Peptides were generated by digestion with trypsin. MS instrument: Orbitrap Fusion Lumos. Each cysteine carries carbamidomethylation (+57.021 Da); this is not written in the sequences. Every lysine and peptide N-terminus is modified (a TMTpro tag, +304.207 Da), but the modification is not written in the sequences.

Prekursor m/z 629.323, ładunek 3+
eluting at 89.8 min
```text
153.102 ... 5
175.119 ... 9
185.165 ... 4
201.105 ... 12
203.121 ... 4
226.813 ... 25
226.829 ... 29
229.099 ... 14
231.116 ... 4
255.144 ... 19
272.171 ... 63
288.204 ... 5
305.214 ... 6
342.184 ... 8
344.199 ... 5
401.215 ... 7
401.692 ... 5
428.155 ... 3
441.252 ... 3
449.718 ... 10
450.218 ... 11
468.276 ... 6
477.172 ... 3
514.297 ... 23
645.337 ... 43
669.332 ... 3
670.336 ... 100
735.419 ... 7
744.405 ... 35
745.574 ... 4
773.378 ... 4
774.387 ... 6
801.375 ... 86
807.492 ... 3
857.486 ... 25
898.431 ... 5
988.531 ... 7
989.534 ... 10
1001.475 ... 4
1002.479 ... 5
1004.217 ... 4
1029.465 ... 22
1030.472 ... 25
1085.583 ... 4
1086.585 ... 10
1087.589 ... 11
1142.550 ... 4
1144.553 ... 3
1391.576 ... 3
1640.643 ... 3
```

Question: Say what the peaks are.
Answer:
  175.119 y1
  272.171 y2
  401.215 y3
  514.297 y4
  645.337 y5
  744.405 y6
  857.486 y7
  988.531 y8
  1085.583 y9
  468.276 b1
  670.336 b3
  801.375 b4
  898.431 b5
  1029.465 b6
  1142.550 b7
  255.144 y2-NH3
  773.378 a4
  1001.475 a6
  201.105 MP-CO internal
  203.121 VM-CO internal
  229.099 MP internal
  231.116 VM internal
  342.184 PML internal
  344.199 MLV internal
  441.252 PMLV internal
  305.214 whole tag
  1002.479 a6 isotope
  1030.472 b6 isotope

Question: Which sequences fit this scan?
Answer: YSDMPMLVMLEPR
Certainty: 99%
Next best: none close

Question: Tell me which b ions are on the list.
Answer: b1, b3, b4, b5, b6 and b7.

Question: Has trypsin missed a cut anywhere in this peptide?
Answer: It has none.